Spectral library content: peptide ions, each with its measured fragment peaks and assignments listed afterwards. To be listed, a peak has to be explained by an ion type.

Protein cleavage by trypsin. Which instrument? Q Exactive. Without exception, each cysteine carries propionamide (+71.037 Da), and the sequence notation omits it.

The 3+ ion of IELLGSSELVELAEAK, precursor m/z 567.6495
m/z:102.056; y:561; ion:imm(E)
m/z:129.102; y:801; ion:y(1)-H2O
m/z:130.087; y:493; ion:y(1)-NH3
m/z:147.113; y:839; ion:y(1)
m/z:201.124; y:807; ion:y(2)-NH3
m/z:215.139; y:754; ion:a(2)
m/z:218.151; y:630; ion:y(2)
m/z:243.134; y:918; ion:b(2)
m/z:329.183; y:340; ion:y(3)-H2O
m/z:356.219; y:425; ion:b(3)
m/z:418.229; y:434; ion:y(4)
m/z:531.316; y:514; ion:y(5)
m/z:660.357; y:999; ion:y(6)
m/z:759.429; y:573; ion:y(7)
How sure: 99%

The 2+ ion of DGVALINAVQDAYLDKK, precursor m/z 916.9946
m/z:101.072; y:46; ion:imm(Q)
m/z:129.103; y:230; ion:y(1)-H2O
m/z:130.087; y:57; ion:y(1)-NH3
m/z:136.076; y:208; ion:imm(Y)
m/z:147.113; y:119; ion:y(1)
m/z:157.134; y:70; ion:int. AL-CO
m/z:173.056; y:83; ion:b(2)
m/z:185.129; y:124; ion:int. AL
m/z:186.088; y:64; ion:int. NA
m/z:228.135; y:165; ion:int. IN
m/z:244.094; y:55; ion:int. QD
m/z:244.130; y:235; ion:a(3)
m/z:272.125; y:896; ion:b(3)
m/z:275.208; y:220; ion:y(2)
m/z:285.156; y:52; ion:int. NAV
m/z:299.173; y:80; ion:int. INA
m/z:315.166; y:45; ion:a(4)
m/z:325.150; y:65; ion:b(4)-H2O
m/z:343.162; y:999; ion:b(4)
m/z:390.236; y:123; ion:y(3)
m/z:412.259; y:46; ion:int. ALIN
m/z:428.251; y:297; ion:a(5)
m/z:438.237; y:76; ion:b(5)-H2O
m/z:456.246; y:572; ion:b(5)
m/z:503.323; y:129; ion:y(4)
m/z:541.336; y:47; ion:a(6)
m/z:569.327; y:88; ion:b(6)
m/z:666.383; y:145; ion:y(5)
m/z:737.419; y:231; ion:y(6)
m/z:754.410; y:67; ion:b(8)
m/z:852.443; y:147; ion:y(7)
m/z:963.484; y:105; ion:y(8)-NH3
m/z:980.509; y:188; ion:y(8)
m/z:1079.576; y:230; ion:y(9)
m/z:1150.616; y:202; ion:y(10)
m/z:1247.625; y:103; ion:y(11)-NH3
m/z:1264.656; y:668; ion:y(11)
m/z:1377.741; y:414; ion:y(12)
m/z:1490.836; y:123; ion:y(13)
m/z:1561.852; y:64; ion:y(14)
How sure: 99%

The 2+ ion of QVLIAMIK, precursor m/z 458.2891
m/z:101.072; y:168; ion:a(1)
m/z:104.053; y:264; ion:imm(M)
m/z:129.103; y:675; ion:y(1)-H2O
m/z:130.087; y:581; ion:y(1)-NH3
m/z:147.113; y:881; ion:y(1)
m/z:200.140; y:692; ion:a(2)
m/z:210.124; y:326; ion:b(2)-H2O
m/z:211.108; y:108; ion:b(2)-NH3
m/z:228.135; y:166; ion:b(2)
m/z:260.197; y:594; ion:y(2)
m/z:298.213; y:339; ion:int. LIA
m/z:316.169; y:291; ion:int. IAM
m/z:323.209; y:235; ion:b(3)-H2O
m/z:324.190; y:135; ion:b(3)-NH3
m/z:391.240; y:287; ion:y(3)
m/z:429.255; y:247; ion:int. LIAM
m/z:436.292; y:204; ion:b(4)-H2O
m/z:437.279; y:96; ion:b(4)-NH3
m/z:449.286; y:332; ion:parent-H2O++
m/z:462.275; y:999; ion:y(4)
m/z:507.331; y:718; ion:b(5)-H2O
m/z:575.360; y:504; ion:y(5)
m/z:638.372; y:369; ion:b(6)-H2O
m/z:688.439; y:690; ion:y(6)
How sure: 99%